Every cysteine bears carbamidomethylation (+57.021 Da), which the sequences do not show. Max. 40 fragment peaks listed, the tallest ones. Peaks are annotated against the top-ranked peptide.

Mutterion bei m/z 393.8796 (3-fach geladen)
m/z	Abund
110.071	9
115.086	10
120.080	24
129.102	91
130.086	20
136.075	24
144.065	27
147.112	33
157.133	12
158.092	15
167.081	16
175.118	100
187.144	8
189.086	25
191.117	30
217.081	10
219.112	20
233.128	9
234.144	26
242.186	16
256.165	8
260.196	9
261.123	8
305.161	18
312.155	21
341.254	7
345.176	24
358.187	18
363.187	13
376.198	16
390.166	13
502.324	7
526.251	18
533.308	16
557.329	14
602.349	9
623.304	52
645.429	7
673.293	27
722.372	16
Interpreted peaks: 129.10 = y1-H2O+; 130.09 = y1-NH3+; 136.08 = immonium Y; 147.11 = y1+; 189.09 = a2+; 217.08 = b2+; 234.14 = y2+; 312.16 = y5++; 341.25 = int. LKV; 345.18 = y3-H2O+; 363.19 = y3+; 390.17 = int. PYE; 526.25 = y4+; 557.33 = b5+; 623.30 = y5+; 722.37 = y6+
Best candidate: DTLKVPYESK, favoured, 80% or DTIKVPYESK, outside chance, 15%
Leucine and isoleucine cannot be told apart here.
Observed mass: 1178.617 Da

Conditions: The specimen is from Arabidopsis thaliana. Sample conditions: material: whole seedlings; time: 11 days old. For digestion, trypsin was used. The measurements used Orbitrap Fusion Lumos as the mass spectrometer and HCD for fragmentation.